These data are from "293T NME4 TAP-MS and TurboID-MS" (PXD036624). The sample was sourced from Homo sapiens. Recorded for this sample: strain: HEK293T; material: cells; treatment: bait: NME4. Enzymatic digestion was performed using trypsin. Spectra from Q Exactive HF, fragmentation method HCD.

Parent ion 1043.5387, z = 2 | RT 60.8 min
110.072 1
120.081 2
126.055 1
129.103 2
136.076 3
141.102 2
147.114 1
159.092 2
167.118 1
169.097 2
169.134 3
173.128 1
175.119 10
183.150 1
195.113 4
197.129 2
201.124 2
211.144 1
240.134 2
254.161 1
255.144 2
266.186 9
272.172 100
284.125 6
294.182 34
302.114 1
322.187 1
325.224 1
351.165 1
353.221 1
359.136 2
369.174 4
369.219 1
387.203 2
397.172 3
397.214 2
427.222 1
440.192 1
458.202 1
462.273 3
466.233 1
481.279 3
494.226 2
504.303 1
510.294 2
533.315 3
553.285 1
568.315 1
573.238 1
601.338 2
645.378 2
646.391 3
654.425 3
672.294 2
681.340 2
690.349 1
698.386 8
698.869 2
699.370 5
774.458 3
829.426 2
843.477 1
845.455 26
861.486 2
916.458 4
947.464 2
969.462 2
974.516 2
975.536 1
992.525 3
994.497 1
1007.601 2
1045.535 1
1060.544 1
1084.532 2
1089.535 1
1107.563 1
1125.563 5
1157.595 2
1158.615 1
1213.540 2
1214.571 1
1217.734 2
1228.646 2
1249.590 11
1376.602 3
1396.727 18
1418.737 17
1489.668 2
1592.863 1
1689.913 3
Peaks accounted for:
y1 +R: 175.119
y2 +P: 272.172
y3 +D: 387.203
y5 +TL: 601.338
y6 +P: 698.386
y7 +M: 829.426
y8 +S: 916.458
y10 +LQ: 1157.595
y11 +A: 1228.646
y13 +PA: 1396.727
y13 2+: 698.869
y15 +PV: 1592.863
y16 +P: 1689.913
y16 2+: 845.455
b4: 397.172
b5 +P: 494.226
b7 +PV: 690.349
y2-H2O: 254.161
y2-NH3: 255.144
a5: 466.233
int(PA-CO): 141.102
int(PP-CO): 167.118
int(PA): 169.097
int(VP-CO): 169.134
int(PP): 195.113
int(VP): 197.129
int(PAA): 240.134
int(VPP): 294.182
int(PAAL): 353.221
int(PTLD): 427.222
int(PPVPA): 462.273
int(PAALQ): 481.279
Putative peptide: (pyro)-QDAVPPVPAALQSMPTLDPR
Certainty: 99%
Mods: cyclisation to pyroglutamate on the N-terminus | Elemental formula: C92H148N24O29S | Theoretical neutral mass: 2085.0565 Da | Precursor mass error: +3.1 ppm | Cleavages seen: 12 of 19 | Protein's organism: Homo sapiens | Observed mass: 2085.063 Da